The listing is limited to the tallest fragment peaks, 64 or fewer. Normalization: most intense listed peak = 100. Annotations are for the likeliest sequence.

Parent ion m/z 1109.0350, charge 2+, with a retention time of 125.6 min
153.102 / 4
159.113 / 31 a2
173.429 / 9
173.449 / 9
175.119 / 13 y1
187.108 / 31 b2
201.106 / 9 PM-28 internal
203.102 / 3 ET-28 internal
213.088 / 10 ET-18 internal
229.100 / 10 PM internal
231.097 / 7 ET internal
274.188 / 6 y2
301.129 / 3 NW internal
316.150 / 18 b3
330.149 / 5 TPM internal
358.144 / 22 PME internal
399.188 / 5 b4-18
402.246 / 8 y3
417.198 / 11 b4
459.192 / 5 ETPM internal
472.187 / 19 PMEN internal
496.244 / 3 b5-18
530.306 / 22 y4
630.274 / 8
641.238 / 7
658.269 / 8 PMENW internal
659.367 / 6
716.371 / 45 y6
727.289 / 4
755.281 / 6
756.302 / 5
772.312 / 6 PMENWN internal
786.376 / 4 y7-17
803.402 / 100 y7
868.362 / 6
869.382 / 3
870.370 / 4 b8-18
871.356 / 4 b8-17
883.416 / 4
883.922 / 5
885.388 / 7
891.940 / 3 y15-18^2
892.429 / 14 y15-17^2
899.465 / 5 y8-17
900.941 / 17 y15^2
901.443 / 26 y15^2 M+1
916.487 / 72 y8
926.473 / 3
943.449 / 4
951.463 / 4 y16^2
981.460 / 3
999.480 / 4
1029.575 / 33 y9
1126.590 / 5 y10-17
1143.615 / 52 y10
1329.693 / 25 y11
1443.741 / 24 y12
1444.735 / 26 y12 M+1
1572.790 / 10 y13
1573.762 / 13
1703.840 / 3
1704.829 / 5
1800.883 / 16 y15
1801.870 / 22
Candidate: SVETPMENWNLLSGEQQVR
Confidence: secure
Other candidates: none close
Modified residues: none; Formula: C94H149N27O33S; Monoisotopic mass: 2216.0532 Da; Precursor neutral mass: 2216.055 Da; Order not shown by the fragments: S1-V2, P5-M6, G14-E15

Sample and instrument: Organism(s): Mus musculus. Recorded for this sample: material: testis lysate; treatment: SLX/SLXL1 antibody immunoprecipitation. Digestion was done with trypsin. MS/MS fragmentation: HCD.